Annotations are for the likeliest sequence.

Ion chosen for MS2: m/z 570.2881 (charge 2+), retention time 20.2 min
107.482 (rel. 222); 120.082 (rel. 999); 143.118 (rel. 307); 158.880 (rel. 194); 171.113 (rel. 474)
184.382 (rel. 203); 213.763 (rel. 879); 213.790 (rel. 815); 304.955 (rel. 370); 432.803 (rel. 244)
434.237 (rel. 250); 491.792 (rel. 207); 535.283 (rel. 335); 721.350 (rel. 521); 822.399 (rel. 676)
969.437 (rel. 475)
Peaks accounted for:
434.237,y4
535.283,y5 +T
721.350,y7 +GE
822.399,y8 +T
171.113,b2 +VA
143.118,a2
120.082,imm. F
Suggested sequence: VAFTGETTTGR (99%)
Modifications: none
Cleavages seen: 5 of 10
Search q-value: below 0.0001
From protein: Probable aldehyde dehydrogenase (Rv0458, P9WNY1)
Neutral mass: 1138.562 Da
Order not fixed by the main ion series: V1-A2, G5-E6, T8-R11

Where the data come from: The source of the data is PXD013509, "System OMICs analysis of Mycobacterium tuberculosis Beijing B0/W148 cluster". In terms of species, the sample is from Mycobacterium tuberculosis. The proteins had been digested by trypsin. These spectra were measured on Q Exactive.